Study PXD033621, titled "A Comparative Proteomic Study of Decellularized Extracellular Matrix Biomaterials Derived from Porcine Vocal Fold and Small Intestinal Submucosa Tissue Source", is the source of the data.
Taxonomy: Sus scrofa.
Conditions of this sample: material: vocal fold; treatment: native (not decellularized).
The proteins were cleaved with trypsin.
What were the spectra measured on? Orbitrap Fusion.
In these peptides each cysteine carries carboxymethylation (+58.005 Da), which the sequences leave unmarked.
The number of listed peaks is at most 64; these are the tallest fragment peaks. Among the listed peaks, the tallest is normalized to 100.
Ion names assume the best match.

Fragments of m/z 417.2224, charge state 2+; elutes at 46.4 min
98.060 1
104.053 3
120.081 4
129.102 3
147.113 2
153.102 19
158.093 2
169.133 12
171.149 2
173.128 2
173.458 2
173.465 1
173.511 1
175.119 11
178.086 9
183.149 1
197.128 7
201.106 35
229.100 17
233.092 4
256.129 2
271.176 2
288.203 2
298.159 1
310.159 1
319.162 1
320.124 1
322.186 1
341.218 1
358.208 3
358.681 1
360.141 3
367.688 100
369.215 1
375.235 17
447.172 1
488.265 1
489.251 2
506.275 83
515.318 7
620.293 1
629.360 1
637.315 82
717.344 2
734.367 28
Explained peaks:
ion	m/z
y1 +R	175.119
y2 +L	288.203
y3 +S	375.235
y4 +M	506.275
y5 +M	637.315
y5++	319.162
y6 +P	734.367
y6++	367.688
b2 +VP	197.128
y1-NH3	158.093
y2-NH3	271.176
y3-NH3	358.208
y4-H2O	488.265
y4-NH3	489.251
y5-NH3	620.293
y6-NH3	717.344
y6-H2O++	358.681
b3-H2O	310.159
a2	169.133
int(PM-CO)	201.106
int(PM)	229.100
int(PMM)	360.141
int(PMMS)	447.172
imm M	104.053
Best hit: VPMMSLR
Estimated probability: 99%
Not ruled out: -
Modified residues: none
Share of listed intensity explained: 86%
Bonds covered: 6 of 6
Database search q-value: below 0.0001
Neutral mass: 832.430 Da
Order not shown by the fragments: none